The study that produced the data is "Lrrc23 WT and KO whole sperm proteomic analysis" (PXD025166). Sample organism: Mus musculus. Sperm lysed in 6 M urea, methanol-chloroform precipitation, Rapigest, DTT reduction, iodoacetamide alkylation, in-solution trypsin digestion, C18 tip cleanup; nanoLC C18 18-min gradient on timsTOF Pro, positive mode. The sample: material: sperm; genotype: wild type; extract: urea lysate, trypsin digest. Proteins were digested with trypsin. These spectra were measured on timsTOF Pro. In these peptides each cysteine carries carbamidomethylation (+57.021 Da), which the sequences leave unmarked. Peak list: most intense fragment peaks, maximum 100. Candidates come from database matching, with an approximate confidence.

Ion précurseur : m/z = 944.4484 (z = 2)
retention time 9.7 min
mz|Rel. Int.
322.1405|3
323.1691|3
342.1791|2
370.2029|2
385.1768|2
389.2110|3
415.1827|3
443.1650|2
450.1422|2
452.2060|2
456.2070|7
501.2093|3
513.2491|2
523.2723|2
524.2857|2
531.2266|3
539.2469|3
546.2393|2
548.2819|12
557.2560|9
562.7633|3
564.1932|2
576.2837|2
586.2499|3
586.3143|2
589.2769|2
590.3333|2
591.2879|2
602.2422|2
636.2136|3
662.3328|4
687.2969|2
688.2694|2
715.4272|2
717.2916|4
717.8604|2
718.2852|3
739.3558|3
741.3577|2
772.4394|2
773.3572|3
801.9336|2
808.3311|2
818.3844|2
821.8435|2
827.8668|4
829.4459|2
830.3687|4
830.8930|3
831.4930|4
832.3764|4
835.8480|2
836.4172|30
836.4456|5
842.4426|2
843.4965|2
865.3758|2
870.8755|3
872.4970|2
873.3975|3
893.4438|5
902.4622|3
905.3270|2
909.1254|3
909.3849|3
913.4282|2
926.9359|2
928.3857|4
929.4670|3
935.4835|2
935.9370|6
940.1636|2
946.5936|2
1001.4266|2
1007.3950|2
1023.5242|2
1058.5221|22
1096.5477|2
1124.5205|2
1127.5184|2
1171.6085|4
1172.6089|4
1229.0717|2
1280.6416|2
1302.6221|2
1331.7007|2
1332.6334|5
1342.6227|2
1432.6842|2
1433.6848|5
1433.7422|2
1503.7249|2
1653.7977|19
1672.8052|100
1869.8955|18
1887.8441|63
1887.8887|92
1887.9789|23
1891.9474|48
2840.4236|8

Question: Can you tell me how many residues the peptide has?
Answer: Its length is 17 residues.

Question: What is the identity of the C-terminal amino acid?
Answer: Lysine, K.

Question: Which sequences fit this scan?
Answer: SEPAATCINGPEICLQK [almost certain]

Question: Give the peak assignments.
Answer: 385.1768 b4+ | 456.2070 b5+ | 539.2469 b6-H2O+ | 548.2819 y4+ | 557.2560 b6+ | 586.3143 y10++ | 717.2916 b7+ | 830.3687 b8+ | 836.4172 y15++ | 935.9370 parent-NH3++ | 1001.4266 b10+ | 1058.5221 y9+ | 1171.6085 y10+ | 1172.6089 y10+ isotope | 1432.6842 y12+ | 1503.7249 y13+ | 1653.7977 y15-H2O+ | 1887.8887 parent+